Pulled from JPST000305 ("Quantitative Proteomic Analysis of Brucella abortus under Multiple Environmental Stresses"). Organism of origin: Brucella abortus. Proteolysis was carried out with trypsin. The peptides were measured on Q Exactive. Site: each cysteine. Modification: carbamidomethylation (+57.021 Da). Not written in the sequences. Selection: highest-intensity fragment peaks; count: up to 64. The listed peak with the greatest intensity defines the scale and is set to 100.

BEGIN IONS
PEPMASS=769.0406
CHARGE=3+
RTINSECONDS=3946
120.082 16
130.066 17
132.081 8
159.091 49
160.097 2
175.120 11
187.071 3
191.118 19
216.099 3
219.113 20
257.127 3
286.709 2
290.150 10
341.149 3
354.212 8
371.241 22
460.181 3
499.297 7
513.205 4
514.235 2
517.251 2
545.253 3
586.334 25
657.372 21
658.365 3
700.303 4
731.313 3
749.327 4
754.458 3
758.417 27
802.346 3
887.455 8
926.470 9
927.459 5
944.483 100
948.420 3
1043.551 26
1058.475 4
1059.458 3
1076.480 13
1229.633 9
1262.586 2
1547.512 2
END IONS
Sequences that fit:
1. AFASWDAAQQWVGETASQPVR (confidence 0.99)
Modified residues: none
Formula: C103H149N29O32
Mass error: +3.3 ppm
Share of listed intensity explained: 89%
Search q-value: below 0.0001
Protein match: Uncharacterized protein (BruAb2_0601, Q578C1)
Location: 71-91
Organism: Brucella abortus
Neutral mass: 2304.100 Da
Residues whose order the peaks leave open: A1-F2, S4-A7, A8-Q9, P19-V20
Annotation: 120.082 imm(F) | 159.091 imm(W) | 160.097 imm(W) iso1 | 175.120 y1 | 187.071 internal-DA | 191.118 a2 | 216.099 internal-SQ | 219.113 b2 | 257.127 internal-QQ | 290.150 b3 | 354.212 y3-NH3 | 371.241 y3 | 460.181 internal-ASWD | 499.297 y4 | 545.253 b5-H2O | 586.334 y5 | 657.372 y6 | 731.313 b7-H2O | 749.327 b7 | 758.417 y7 | 802.346 b8-H2O | 887.455 y8 | 926.470 y9-H2O | 927.459 y9-NH3 | 944.483 y9 | 948.420 b9 | 1043.551 y10 | 1058.475 b10-H2O | 1059.458 b10-NH3 | 1076.480 b10 | 1229.633 y11